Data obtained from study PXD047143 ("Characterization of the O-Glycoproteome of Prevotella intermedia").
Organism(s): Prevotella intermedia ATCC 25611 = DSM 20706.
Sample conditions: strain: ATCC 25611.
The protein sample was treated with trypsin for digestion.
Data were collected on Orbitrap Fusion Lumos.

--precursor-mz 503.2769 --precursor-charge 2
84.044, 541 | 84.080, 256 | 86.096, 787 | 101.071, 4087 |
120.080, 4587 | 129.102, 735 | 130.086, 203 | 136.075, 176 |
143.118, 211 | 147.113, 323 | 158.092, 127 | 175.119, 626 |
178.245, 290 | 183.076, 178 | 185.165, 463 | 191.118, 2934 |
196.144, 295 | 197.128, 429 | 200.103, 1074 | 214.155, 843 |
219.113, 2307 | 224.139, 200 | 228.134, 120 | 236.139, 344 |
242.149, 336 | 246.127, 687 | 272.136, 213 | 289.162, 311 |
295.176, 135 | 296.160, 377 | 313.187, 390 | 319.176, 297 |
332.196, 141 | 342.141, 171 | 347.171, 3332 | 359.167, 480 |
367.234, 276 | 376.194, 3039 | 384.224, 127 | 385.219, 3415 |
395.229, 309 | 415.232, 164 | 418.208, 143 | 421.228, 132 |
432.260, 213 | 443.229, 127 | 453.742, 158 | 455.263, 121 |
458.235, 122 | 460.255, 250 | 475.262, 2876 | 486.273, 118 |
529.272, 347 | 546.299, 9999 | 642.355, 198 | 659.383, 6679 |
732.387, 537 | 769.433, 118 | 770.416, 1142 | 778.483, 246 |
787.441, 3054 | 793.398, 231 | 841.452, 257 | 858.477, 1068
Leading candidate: FAQIAVSNR
Estimated confidence: near certain
Error: -1.1 ppm
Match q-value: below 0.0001
Precursor neutral mass: 1004.539 Da
Stretches of unproven order: none
Ion assignments:
84.044, 541 <Q-17 immonium> | 84.080, 256 <n/a> | 86.096, 787 <L/I immonium> | 101.071, 4087 <Q immonium> |
120.080, 4587 <F immonium> | 129.102, 735 <n/a> | 130.086, 203 <n/a> | 136.075, 176 <n/a> |
143.118, 211 <n/a> | 147.113, 323 <n/a> | 158.092, 127 <y1-17> | 175.119, 626 <y1> |
178.245, 290 <n/a> | 183.076, 178 <n/a> | 185.165, 463 <n/a> | 191.118, 2934 <a2> |
196.144, 295 <n/a> | 197.128, 429 <n/a> | 200.103, 1074 <int. AQ> | 214.155, 843 <int. QI-28> |
219.113, 2307 <b2> | 224.139, 200 <n/a> | 228.134, 120 <n/a> | 236.139, 344 <n/a> |
242.149, 336 <int. QI> | 246.127, 687 <n/a> | 272.136, 213 <y2-17> | 289.162, 311 <y2> |
295.176, 135 <n/a> | 296.160, 377 <n/a> | 313.187, 390 <int. AQI> | 319.176, 297 <a3> |
332.196, 141 <n/a> | 342.141, 171 <n/a> | 347.171, 3332 <b3> | 359.167, 480 <y3-17> |
367.234, 276 <n/a> | 376.194, 3039 <y3> | 384.224, 127 <int. AQIA> | 385.219, 3415 <y7-18^2+> |
395.229, 309 <n/a> | 415.232, 164 <n/a> | 418.208, 143 <n/a> | 421.228, 132 <y8-17^2+> |
432.260, 213 <a4> | 443.229, 127 <b4-17> | 453.742, 158 <n/a> | 455.263, 121 <n/a> |
458.235, 122 <y4-17> | 460.255, 250 <b4> | 475.262, 2876 <y4> | 486.273, 118 <n/a> |
529.272, 347 <y5-17> | 546.299, 9999 <y5> | 642.355, 198 <y6-17> | 659.383, 6679 <y6> |
732.387, 537 <n/a> | 769.433, 118 <y7-18> | 770.416, 1142 <y7-17> | 778.483, 246 <n/a> |
787.441, 3054 <y7> | 793.398, 231 <n/a> | 841.452, 257 <y8-17> | 858.477, 1068 <y8>